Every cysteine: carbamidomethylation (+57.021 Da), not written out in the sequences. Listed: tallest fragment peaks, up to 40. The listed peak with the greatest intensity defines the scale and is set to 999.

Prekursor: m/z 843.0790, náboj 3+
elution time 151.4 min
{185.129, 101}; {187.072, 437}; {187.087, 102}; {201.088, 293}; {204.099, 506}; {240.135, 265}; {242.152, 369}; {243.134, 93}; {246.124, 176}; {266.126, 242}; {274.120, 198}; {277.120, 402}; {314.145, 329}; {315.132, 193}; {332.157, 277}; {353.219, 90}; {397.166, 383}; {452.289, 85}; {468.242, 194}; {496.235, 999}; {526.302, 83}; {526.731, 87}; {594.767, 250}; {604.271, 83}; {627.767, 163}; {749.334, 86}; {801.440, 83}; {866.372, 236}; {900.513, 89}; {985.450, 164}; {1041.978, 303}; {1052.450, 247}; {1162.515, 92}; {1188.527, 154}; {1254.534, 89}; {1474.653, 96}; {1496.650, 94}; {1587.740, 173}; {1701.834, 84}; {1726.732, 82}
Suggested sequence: AGHMVPSDAGEMALEMVKDIIQAN (confident)
Elemental formula: C106H175N29O36S3
Monoisotopic mass: 2526.1917 Da
Precursor error: +9.3 ppm
Backbone bonds with an ion: 13 of 23
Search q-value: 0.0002
Protein: Carboxypeptidase (NEMVEDRAFT_v1g136284, A7SX44)
Protein positions: 391-414
Species: Nematostella vectensis
Peak labels:
{185.129, 101} (int AL); {187.072, 437} (y2-NH3); {187.087, 102} (?); {201.088, 293} (?); {204.099, 506} (y2); {240.135, 265} (?); {242.152, 369} (int IQ); {243.134, 93} (int LE); {246.124, 176} (?); {266.126, 242} (b3); {274.120, 198} (?); {277.120, 402} (?); {314.145, 329} (y3-H2O); {315.132, 193} (y3-NH3); {332.157, 277} (y3); {353.219, 90} (?); {397.166, 383} (b4); {452.289, 85} (?); {468.242, 194} (a5); {496.235, 999} (b5); {526.302, 83} (?); {526.731, 87} (b11++); {594.767, 250} (?); {604.271, 83} (?); {627.767, 163} (b13++); {749.334, 86} (?); {801.440, 83} (y7); {866.372, 236} (b9); {900.513, 89} (y8); {985.450, 164} (b19++); {1041.978, 303} (b20++); {1052.450, 247} (b11); {1162.515, 92} (?); {1188.527, 154} (?); {1254.534, 89} (b13); {1474.653, 96} (?); {1496.650, 94} (b15); {1587.740, 173} (?); {1701.834, 84} (?); {1726.732, 82} (b17)

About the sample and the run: Species sampled: Nematostella vectensis. Sample details: material: whole polyps (3 females pooled); strain: North Carolina population; treatment: control (20 °C, normal conditions). Digestion: trypsin. Fragment spectra were generated by HCD and measured on Q Exactive.